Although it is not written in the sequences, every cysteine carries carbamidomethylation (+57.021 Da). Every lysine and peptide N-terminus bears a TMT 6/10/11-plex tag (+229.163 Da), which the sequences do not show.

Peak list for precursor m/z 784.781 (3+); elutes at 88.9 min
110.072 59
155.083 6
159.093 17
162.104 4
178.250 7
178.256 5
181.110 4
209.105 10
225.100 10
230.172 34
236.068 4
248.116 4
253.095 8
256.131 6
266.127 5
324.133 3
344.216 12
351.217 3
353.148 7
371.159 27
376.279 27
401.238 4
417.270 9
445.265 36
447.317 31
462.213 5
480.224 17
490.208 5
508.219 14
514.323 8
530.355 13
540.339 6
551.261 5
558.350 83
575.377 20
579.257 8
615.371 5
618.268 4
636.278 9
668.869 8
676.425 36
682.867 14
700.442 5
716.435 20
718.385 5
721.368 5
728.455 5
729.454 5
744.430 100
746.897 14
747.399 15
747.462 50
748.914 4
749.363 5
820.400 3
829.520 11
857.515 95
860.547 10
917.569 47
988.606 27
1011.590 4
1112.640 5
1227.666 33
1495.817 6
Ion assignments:
- 376.279: y1
- 447.317: y2
- 575.377: y3
- 676.425: y4
- 747.462: y5
- 860.547: y6
- 917.569: y7
- 988.606: y8
- 1495.817: y13
- 344.216: b1
- 445.265: b2
- 558.350: b3
- 744.430: b4
- 857.515: b5
- 1011.590: b7
- 1112.640: b8
- 1227.666: b9
- 682.867: b10^2
- 718.385: b11^2
- 746.897: b12^2
- 729.454: y5-18
- 540.339: b3-18
- 417.270: a2
- 530.355: a3
- 716.435: a4
- 829.520: a5
- 155.083: int(PG)
- 181.110: int(HA-28)
- 209.105: int(HA)
- 225.100: int(DH-28)
- 253.095: int(DH)
- 256.131: int(PGT)
- 266.127: int(HAG)
- 324.133: int(DHA)
- 371.159: int(PGTD)
- 508.219: int(PGTDH)
- 579.257: int(PGTDHA)
- 110.072: imm H
- 159.093: imm W
- 230.172: intact tag
- 747.399: b12^2 isotope
Peptide matches: {"NTLWLPGTDHAGIATQAK": 0.99}
Modified residues: only the fixed ones; Elemental formula: C100[13C]8H172N26[15N]2O30; Monoisotopic mass: 2351.3003 Da; Share of listed intensity explained: 88%; Backbone bonds with an ion: 16 of 17; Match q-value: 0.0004; Observed mass: 2351.321 Da; Cleavage: one end was not made by the enzyme; Order taken from the database: P6-G7

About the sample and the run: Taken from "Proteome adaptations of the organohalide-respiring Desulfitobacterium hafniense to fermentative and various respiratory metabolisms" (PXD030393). Organism of origin: Desulfitobacterium hafniense DCB-2. Experimental condition: strain: DCB-2; material: cells; extract: OFF-Gel peptide fraction; fraction: 09. Protein cleavage by trypsin. Instrument: Orbitrap Fusion Lumos (fragmentation by HCD).